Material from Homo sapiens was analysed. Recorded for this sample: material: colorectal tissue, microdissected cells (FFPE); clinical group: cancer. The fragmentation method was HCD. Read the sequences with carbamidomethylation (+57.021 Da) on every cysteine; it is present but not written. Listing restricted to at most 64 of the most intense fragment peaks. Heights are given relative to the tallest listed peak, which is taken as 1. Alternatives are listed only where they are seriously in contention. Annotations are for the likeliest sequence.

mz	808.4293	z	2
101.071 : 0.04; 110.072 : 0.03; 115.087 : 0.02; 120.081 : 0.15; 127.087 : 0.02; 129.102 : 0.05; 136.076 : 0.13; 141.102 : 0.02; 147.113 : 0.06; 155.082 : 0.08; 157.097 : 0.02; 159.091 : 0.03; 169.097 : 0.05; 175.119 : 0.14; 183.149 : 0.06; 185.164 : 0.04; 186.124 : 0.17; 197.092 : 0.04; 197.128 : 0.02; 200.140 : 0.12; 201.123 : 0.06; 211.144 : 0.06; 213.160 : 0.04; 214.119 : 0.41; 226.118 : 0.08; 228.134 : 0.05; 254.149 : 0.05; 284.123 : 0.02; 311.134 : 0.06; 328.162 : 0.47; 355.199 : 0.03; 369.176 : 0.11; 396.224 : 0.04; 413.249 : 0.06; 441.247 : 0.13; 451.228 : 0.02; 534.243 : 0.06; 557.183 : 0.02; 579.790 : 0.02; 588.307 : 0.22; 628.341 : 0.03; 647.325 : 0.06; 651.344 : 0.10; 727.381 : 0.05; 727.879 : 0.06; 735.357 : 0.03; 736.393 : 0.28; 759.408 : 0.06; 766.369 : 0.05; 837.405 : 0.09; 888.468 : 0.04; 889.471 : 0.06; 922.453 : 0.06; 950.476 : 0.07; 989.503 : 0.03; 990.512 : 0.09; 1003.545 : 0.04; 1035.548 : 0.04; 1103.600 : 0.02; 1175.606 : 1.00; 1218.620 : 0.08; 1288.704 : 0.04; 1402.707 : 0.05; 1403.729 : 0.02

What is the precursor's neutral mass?
Subtract 1.00728 from the m/z and multiply the result by 2: 1614.844 Da.

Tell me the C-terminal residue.
Arginine, symbol R.

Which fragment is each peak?
ion	m/z
y1	175.119
y3	451.228
y5	651.344
y6	766.369
y7	837.405
y8	950.476
y10	1175.606
y10++	588.307
y11	1288.704
y12	1402.707
b2	214.119
b3	328.162
b4	441.247
y10-NH3++	579.790
b2-NH3	197.092
b3-NH3	311.134
a2	186.124
a4	413.249
internal IP-CO	183.149
internal NI-CO	200.140
internal SL	201.123
internal IP	211.144
internal PQ	226.118
internal NI	228.134
immonium Q	101.071
immonium F	120.081

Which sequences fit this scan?
NVNIPQLADSLFER (confident, 99%)

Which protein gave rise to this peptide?
Phosphatidylinositol-binding clathrin assembly protein (PICALM, Q13492), residues 53 to 66.

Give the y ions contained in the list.
y1, y3, y5, y6, y7, y8, y10, y11 and y12.